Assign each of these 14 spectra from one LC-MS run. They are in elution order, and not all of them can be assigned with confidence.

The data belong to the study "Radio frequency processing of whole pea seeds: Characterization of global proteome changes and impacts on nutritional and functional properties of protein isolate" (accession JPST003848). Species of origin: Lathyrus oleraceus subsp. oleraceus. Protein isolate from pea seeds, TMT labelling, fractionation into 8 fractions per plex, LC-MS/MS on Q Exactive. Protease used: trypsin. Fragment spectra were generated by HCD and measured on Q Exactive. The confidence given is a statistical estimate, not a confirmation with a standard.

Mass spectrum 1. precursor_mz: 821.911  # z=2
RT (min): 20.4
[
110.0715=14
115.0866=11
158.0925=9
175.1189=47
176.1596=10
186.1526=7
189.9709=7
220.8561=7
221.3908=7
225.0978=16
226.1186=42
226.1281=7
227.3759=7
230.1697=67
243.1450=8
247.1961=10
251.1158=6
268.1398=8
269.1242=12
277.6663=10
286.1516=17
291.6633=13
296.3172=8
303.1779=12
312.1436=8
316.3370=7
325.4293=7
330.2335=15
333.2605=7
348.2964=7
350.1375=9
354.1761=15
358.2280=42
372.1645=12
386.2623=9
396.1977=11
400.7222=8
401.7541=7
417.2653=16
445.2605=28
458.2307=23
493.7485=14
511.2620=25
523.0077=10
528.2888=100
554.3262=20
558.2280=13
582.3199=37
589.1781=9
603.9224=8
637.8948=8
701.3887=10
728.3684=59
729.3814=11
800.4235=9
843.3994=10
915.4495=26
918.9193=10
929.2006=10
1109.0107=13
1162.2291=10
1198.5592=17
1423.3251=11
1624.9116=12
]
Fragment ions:
175.1189 y1+
303.1779 y2+
528.2888 y4+
728.3684 y6+
843.3994 y7+
1198.5592 y10+
358.2280 b1+
445.2605 b2+
582.3199 b3+
729.3814 b4+
800.4235 b5+
915.4495 b6+
458.2307 b6++
493.7485 b7++
158.0925 y1-NH3+
286.1516 y2-NH3+
511.2620 y4-NH3+
330.2335 a1+
417.2653 a2+
554.3262 a3+
701.3887 a4+
225.0978 int SH
226.1186 int PQ
354.1761 int PQQ
372.1645 int SHF
110.0715 imm(H)
230.1697 cleaved tag
Best match: [+229.1629]-QSHFADAQ[+0.9840]PQQR
How sure: 0.98

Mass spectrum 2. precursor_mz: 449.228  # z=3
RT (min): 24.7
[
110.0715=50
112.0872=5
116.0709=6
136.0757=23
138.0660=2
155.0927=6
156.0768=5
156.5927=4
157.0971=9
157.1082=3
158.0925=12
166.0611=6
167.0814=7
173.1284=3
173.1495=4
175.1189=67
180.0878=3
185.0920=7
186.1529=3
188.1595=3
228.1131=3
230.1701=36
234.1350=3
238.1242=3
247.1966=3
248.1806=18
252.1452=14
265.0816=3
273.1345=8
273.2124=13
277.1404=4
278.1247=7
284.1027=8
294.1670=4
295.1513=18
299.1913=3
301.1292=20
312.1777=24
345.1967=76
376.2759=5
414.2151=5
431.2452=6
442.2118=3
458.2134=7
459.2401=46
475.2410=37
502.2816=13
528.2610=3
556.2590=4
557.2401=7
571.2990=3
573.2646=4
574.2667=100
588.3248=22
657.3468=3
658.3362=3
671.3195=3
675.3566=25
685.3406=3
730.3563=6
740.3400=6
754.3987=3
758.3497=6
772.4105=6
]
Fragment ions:
175.1189 y1+
312.1777 y2+
156.5927 y2++
475.2410 y3+
238.1242 y3++
588.3248 y4+
675.3566 y5+
772.4105 y6+
345.1967 b1+
459.2401 b2+
574.2667 b3+
671.3195 b4+
758.3497 b5+
157.1082 y1-H2O+
158.0925 y1-NH3+
294.1670 y2-H2O+
295.1513 y2-NH3+
458.2134 y3-NH3+
571.2990 y4-NH3+
657.3468 y5-H2O+
658.3362 y5-NH3+
754.3987 y6-H2O+
442.2118 b2-NH3+
556.2590 b3-H2O+
557.2401 b3-NH3+
740.3400 b5-H2O+
431.2452 a2+
730.3563 a5+
157.0971 int PS-CO
167.0814 int PS-H2O
185.0920 int PS
273.1345 int YH-CO
301.1292 int YH
414.2151 int LYH
110.0715 imm(H)
112.0872 imm(R-NH3)
136.0757 imm(Y)
230.1701 cleaved tag
Best match: [+229.1629]-N[+0.9840]NDPSLYHR
How sure: 0.95

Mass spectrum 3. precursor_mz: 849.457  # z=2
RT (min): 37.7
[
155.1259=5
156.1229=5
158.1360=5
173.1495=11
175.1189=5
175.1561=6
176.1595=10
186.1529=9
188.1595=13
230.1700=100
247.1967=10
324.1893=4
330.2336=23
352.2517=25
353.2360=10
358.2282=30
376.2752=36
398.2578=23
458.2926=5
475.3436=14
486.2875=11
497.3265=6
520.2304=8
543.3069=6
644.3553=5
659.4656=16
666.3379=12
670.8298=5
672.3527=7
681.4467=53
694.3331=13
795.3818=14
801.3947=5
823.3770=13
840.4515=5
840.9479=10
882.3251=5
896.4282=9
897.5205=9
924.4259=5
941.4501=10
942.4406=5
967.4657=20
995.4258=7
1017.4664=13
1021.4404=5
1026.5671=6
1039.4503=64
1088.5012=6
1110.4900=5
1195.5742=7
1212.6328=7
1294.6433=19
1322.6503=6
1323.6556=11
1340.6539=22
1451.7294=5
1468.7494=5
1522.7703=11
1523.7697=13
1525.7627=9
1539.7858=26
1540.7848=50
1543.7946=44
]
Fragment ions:
376.2752 y1+
475.3436 y2+
659.4656 y4+
1026.5671 y7+
1212.6328 y9+
358.2282 b1+
486.2875 b2+
543.3069 b3+
672.3527 b4+
823.3770 b5+
924.4259 b6+
1039.4503 b7+
1110.4900 b8+
1322.6503 b10+
1323.6556 y10-NH3+
1021.4404 b7-H2O+
330.2336 a1+
458.2926 a2+
644.3553 a4+
795.3818 a5+
896.4282 a6+
1294.6433 a10+
840.4515 precursor-H2O++
840.9479 precursor-NH3++
230.1700 cleaved tag
Best match: [+229.1629]-QQGEETDAIVK[+229.1629] + a sodium ion in place of a proton (+21.982 Da) (site open)
How sure: 0.90

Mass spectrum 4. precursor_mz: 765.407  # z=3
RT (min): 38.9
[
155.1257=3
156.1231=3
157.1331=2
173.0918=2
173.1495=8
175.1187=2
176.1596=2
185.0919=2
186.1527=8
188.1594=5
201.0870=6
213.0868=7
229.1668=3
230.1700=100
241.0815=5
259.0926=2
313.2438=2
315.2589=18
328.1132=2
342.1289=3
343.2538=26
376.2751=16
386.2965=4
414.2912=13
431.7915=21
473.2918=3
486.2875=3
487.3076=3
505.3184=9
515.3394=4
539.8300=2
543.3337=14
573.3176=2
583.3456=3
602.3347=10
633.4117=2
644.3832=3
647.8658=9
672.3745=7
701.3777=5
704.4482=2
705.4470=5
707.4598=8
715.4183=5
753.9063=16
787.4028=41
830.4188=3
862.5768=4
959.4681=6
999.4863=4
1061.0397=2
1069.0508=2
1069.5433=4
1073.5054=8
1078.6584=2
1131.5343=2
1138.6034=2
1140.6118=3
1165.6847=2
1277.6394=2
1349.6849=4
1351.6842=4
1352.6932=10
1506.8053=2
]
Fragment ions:
376.2751 y1+
505.3184 y2+
862.5768 y3+
431.7915 y3++
1078.6584 y5+
539.8300 y5++
1165.6847 y6+
583.3456 y6++
647.8658 y7++
1506.8053 y9+
753.9063 y9++
343.2538 b1+
414.2912 b2+
543.3337 b3+
672.3745 b4+
787.4028 b5+
999.4863 b7+
959.4681 b13++
487.3076 y2-H2O+
315.2589 a1+
386.2965 a2+
515.3394 a3+
644.3832 a4+
173.0918 int AE-CO
185.0919 int DP-CO
201.0870 int AE
213.0868 int DP
241.0815 int EE-H2O
259.0926 int EE
328.1132 int DPD
342.1289 int EDP
473.2918 int DK[+229.1629]
602.3347 int DK[+229.1629]E
230.1700 cleaved tag
Best match: [+229.1629]-LAEEDPDESTDK[+229.1629]EK[+229.1629] with an M+1 precursor
How sure: 0.99

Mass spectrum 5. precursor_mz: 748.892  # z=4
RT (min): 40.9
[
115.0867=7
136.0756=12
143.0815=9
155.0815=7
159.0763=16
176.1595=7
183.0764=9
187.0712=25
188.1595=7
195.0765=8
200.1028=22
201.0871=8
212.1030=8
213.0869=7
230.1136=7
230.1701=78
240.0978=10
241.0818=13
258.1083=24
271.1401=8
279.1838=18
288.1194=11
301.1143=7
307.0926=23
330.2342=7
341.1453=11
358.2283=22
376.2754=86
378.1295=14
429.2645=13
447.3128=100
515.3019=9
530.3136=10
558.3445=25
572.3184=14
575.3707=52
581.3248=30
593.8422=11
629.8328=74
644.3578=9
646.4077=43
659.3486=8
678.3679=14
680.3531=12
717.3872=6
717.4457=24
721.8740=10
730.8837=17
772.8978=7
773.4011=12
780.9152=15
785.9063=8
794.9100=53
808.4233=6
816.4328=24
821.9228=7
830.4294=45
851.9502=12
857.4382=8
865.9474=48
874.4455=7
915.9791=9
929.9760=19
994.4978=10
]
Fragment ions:
376.2754 y1+
447.3128 y2+
575.3707 y3+
646.4077 y4+
717.4457 y5+
358.2283 b1+
429.2645 b2+
530.3136 b3+
644.3578 b4+
773.4011 b5+
874.4455 b6+
572.3184 b8++
629.8328 b9++
680.3531 b10++
730.8837 b11++
794.9100 b12++
830.4294 b13++
865.9474 b14++
929.9760 b15++
994.4978 b16++
558.3445 y3-NH3+
721.8740 b11-H2O++
785.9063 b12-H2O++
821.9228 b13-NH3++
857.4382 b14-NH3++
330.2342 a1+
115.0867 int AA-CO
143.0815 int AA
159.0763 int TG
183.0764 int EA-H2O
187.0712 int GE
200.1028 int QA
201.0871 int EA
212.1030 int TQ-H2O
230.1136 int TQ
240.0978 int QE-H2O
258.1083 int QE
271.1401 int QAA
288.1194 int ETG
230.1701 cleaved tag
Best match: [+229.1629]-QATNETLRN[+0.9840]TTQAAQETGEAAQAK[+229.1629] with an M+1 precursor
How sure: 0.90

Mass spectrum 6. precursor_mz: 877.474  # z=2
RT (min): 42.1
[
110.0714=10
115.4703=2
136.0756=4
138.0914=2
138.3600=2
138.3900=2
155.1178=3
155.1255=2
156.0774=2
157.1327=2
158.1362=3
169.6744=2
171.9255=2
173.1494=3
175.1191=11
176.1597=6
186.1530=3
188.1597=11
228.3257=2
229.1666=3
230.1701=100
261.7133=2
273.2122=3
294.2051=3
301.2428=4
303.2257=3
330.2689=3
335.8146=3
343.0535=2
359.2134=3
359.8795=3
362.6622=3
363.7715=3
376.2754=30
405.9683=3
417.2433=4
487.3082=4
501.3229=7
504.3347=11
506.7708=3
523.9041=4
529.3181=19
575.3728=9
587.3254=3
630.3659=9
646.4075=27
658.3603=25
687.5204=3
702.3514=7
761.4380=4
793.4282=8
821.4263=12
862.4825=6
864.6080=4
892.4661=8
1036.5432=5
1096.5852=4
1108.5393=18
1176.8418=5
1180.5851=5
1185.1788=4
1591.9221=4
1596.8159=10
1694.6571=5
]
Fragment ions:
376.2754 y1+
504.3347 y2+
575.3728 y3+
646.4075 y4+
761.4380 y5+
862.4825 y6+
1096.5852 y8+
529.3181 b2+
658.3603 b3+
821.4263 b4+
892.4661 b5+
1108.5393 b7+
487.3082 y2-NH3+
273.2122 a1+
501.3229 a2+
630.3659 a3+
793.4282 a4+
136.0756 imm(Y)
230.1701 cleaved tag
Best match: [+229.1629]-AK[+100.0160]EYATDAAQK[+229.1629]
How sure: 0.90

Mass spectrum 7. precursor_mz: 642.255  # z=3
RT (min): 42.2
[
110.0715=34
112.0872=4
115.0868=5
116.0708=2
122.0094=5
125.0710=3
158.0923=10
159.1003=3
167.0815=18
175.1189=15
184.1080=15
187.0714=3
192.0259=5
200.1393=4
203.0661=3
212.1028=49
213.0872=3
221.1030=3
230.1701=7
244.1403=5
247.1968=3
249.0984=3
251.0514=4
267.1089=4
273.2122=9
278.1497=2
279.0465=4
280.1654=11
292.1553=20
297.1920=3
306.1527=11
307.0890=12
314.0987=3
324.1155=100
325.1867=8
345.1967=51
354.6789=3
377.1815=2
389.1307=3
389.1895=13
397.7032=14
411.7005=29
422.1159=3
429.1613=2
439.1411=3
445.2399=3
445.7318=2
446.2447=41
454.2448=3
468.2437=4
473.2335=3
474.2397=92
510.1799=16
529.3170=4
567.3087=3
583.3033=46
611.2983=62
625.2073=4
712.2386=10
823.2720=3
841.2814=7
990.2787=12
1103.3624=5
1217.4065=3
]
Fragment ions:
175.1189 y1+
324.1155 y2+
439.1411 y3+
510.1799 y4+
625.2073 y5+
712.2386 y6+
841.2814 y7+
990.2787 y8+
1103.3624 y9+
1217.4065 y10+
345.1967 b1+
474.2397 b2+
611.2983 b3+
306.1527 b3++
354.6789 b4++
411.7005 b5++
468.2437 b6++
158.0923 y1-NH3+
307.0890 y2-NH3+
422.1159 y3-NH3+
823.2720 y7-H2O+
446.2447 a2+
583.3033 a3+
184.1080 int PN-CO
187.0714 int DA
203.0661 int SD
212.1028 int PN
249.0984 int EH-H2O
251.0514 int C[+45.9877]E-CO
267.1089 int EH
279.0465 int C[+45.9877]E
325.1867 int PNL
389.1307 int SDAD
110.0715 imm(H)
112.0872 imm(R-NH3)
230.1701 cleaved tag
Best match: [+229.1629]-DEHPNLC[+45.9877]ESDADC[+45.9877]R
How sure: 0.90

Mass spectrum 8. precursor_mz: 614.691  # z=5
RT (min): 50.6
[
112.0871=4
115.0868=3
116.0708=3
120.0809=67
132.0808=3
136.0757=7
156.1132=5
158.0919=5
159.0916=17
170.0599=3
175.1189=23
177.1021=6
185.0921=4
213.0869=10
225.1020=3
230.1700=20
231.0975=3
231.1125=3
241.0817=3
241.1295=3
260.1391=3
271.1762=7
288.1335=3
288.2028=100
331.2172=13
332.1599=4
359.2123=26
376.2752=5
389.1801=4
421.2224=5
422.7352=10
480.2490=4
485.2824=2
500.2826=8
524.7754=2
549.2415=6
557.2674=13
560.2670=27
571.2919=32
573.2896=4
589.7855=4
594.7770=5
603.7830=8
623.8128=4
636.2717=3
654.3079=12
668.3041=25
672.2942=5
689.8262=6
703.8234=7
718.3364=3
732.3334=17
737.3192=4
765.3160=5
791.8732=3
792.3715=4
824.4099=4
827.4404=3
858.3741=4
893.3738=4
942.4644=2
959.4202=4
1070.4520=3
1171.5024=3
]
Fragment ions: -
Best match: no reliable match

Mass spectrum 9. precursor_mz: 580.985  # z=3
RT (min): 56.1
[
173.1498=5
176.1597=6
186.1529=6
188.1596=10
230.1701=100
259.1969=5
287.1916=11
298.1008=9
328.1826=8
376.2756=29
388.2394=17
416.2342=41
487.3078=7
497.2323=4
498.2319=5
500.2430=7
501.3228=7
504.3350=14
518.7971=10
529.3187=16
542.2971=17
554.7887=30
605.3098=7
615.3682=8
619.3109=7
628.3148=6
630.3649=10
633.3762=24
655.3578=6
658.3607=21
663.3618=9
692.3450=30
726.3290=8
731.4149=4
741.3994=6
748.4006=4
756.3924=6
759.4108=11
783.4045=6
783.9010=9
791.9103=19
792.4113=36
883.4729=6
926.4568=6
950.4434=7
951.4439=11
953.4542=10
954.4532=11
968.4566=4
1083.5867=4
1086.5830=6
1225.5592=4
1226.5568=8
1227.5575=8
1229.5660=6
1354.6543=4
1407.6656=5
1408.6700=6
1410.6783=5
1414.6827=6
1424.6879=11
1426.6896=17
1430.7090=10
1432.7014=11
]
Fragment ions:
376.2756 y1+
504.3350 y2+
655.3578 y3+
328.1826 y3++
883.4729 y5+
1083.5867 y7+
542.2971 y7++
663.3618 y9++
287.1916 b1+
416.2342 b2+
529.3187 b3+
658.3607 b4+
759.4108 b5+
1086.5830 b8+
487.3078 y2-NH3+
741.3994 b5-H2O+
259.1969 a1+
388.2394 a2+
501.3228 a3+
630.3649 a4+
731.4149 a5+
230.1701 cleaved tag
Best match: [+229.1629]-GELETVLDEQK[+229.1629] + a sodium ion in place of a proton (+21.982 Da) (site open)
How sure: 0.90

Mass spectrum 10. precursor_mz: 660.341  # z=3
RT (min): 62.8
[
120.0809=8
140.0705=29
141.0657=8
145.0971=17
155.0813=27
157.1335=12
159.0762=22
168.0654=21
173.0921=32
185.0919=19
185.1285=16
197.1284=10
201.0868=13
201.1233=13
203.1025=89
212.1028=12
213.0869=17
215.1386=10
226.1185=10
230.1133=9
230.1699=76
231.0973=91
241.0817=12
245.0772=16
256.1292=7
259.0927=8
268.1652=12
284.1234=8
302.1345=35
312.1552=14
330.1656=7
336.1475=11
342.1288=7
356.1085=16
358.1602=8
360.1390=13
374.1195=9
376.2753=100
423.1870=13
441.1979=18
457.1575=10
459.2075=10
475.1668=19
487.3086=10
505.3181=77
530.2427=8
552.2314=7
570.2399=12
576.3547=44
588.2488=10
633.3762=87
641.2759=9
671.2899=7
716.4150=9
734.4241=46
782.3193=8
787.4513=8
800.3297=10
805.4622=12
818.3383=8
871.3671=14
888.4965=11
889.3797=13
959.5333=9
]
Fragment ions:
376.2753 y1+
505.3181 y2+
576.3547 y3+
633.3762 y4+
734.4241 y5+
805.4622 y6+
231.0973 b2+
360.1390 b3+
475.1668 b4+
588.2488 b5+
818.3383 b7+
889.3797 b8+
487.3086 y2-H2O+
716.4150 y5-H2O+
787.4513 y6-H2O+
888.4965 y7-H2O+
959.5333 y8-H2O+
213.0869 b2-H2O+
342.1288 b3-H2O+
457.1575 b4-H2O+
570.2399 b5-H2O+
671.2899 b6-H2O+
800.3297 b7-H2O+
871.3671 b8-H2O+
203.1025 a2+
141.0657 int TG-H2O
145.0971 int AT-CO
155.0813 int AT-H2O
157.1335 int AI-CO
159.0762 int TG
173.0921 int AT
185.1285 int AI
197.1284 int LT-H2O
201.0868 int EA
212.1028 int ATG-H2O
215.1386 int LT
230.1133 int ATG
241.0817 int EE-H2O
245.0772 int ED
259.0927 int EE
284.1234 int TEA-H2O
302.1345 int TEA
312.1552 int DLT-H2O
330.1656 int DLT
356.1085 int EED-H2O
358.1602 int EDL
374.1195 int EED
459.2075 int EDLT
230.1699 cleaved tag
Best match: TEEDLTEAIATATGAEK[+229.1629]
How sure: 0.99

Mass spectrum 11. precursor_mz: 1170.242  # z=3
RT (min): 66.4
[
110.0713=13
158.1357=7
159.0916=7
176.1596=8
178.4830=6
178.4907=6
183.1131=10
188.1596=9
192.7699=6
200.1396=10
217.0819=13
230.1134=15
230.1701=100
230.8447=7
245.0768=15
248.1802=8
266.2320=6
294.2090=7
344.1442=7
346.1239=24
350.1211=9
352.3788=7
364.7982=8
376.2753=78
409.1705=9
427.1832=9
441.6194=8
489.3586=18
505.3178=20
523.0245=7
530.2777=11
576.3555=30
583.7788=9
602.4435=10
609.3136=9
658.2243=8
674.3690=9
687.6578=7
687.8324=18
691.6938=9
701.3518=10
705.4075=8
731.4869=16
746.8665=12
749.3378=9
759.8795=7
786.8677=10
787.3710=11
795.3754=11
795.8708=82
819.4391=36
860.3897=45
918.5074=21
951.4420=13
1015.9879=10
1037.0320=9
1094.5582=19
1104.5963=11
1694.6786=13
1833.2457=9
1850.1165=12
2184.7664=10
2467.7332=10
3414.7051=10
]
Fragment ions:
376.2753 y1+
505.3178 y2+
576.3555 y3+
819.4391 y5+
918.5074 y6+
687.8324 b11++
795.8708 b13++
860.3897 b14++
786.8677 b13-H2O++
951.4420 b16-H2O++
344.1442 int DEV
346.1239 int ETD
159.0916 imm(W)
230.1701 cleaved tag
787.3710 b13-H2O++ isotope
Best match: [+229.1629]-EGSGR[+14.0157]GNWGTETDEVTQVTDEVVNEAEK[+229.1629]
How sure: 0.15
Alternative assignments: [+229.1629]-E[+14.0157]GSGRGNWGTETDEVTQVTDEVVNEAEK[+229.1629] - 0.10; [+229.1629]-EGSGRGNWGTE[+14.0157]TDEVTQVTDEVVNEAEK[+229.1629] - 0.10; anything else - 0.65

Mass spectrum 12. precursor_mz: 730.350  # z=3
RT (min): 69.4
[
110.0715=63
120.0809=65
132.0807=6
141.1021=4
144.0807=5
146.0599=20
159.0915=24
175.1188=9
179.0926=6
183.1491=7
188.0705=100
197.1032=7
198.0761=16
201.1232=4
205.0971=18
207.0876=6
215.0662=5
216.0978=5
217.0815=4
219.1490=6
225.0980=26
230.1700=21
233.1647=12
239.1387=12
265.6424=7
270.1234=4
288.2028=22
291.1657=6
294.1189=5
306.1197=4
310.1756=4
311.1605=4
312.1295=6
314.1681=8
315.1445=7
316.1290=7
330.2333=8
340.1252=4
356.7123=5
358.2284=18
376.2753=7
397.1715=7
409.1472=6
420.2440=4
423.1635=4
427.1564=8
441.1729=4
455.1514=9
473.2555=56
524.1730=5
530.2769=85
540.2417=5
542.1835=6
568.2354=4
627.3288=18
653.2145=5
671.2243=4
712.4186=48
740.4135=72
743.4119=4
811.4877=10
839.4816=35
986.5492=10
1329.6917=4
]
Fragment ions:
205.0971 y1+
358.2284 b1+
473.2555 b2+
530.2769 b3+
627.3288 b4+
740.4135 b5+
839.4816 b6+
986.5492 b7+
1329.6917 b10+
315.1445 y2-H2O+
316.1290 y2-NH3+
330.2333 a1+
712.4186 a5+
811.4877 a6+
197.1032 int SH-CO
207.0876 int SH-H2O
216.0978 int SQ
217.0815 int SE
225.0980 int SH
294.1189 int SHS-H2O
312.1295 int SHS
340.1252 int DSH
427.1564 int DSHS
441.1729 int SHSE
455.1514 int DDSH
110.0715 imm(H)
120.0809 imm(F)
159.0915 imm(W)
230.1700 cleaved tag
Best match: [+229.1629]-QDGPIVFIDDSHSESQW
How sure: 0.99

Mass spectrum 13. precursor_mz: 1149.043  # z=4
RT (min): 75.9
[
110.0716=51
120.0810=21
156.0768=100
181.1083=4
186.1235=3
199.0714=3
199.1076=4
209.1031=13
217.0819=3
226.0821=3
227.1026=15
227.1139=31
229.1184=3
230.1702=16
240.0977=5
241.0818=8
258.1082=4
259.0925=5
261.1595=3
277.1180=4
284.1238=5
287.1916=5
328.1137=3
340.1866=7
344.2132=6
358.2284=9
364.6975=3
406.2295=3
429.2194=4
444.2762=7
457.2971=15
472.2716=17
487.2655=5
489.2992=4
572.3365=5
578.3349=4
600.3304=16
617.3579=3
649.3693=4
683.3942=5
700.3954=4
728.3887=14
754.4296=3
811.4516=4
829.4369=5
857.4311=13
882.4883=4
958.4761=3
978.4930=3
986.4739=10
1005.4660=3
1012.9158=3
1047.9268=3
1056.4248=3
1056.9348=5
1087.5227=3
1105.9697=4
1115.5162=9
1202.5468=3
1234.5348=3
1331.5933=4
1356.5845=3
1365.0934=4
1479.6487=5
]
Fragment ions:
578.3349 y3+
649.3693 y4+
978.4930 y7+
358.2284 b1+
457.2971 b2+
683.3942 b4+
754.4296 b5+
811.4516 b6+
882.4883 b7+
120.0810 imm(F)
230.1702 cleaved tag
Best match: [+229.1629]-QVPEAGAGTATAQEENDDDDVPELVPGETFETAAEEAK[+229.1629]DS with an M+2 precursor
How sure: 0.55
Alternative assignments: anything else - 0.45

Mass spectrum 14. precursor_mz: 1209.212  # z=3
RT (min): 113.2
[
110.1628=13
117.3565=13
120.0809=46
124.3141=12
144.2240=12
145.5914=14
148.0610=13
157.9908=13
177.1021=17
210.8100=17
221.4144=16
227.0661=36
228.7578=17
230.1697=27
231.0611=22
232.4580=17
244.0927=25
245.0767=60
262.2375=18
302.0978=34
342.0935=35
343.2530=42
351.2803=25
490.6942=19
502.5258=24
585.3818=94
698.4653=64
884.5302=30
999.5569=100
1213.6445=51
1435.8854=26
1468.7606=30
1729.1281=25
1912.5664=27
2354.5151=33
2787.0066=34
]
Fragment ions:
148.0610 y1+
343.2530 b1+
585.3818 b3+
698.4653 b4+
884.5302 b6+
999.5569 b7+
1213.6445 b9+
245.0767 y2-H2O+
231.0611 int DD
244.0927 int DQ
302.0978 int GED
120.0809 imm(F)
230.1697 cleaved tag
Best match: [+229.1629]-LLELGEDVDQLLEGIGDDAGAAEGFEDEDDDE with an M+3 precursor
How sure: 0.60
Alternative assignments: anything else - 0.40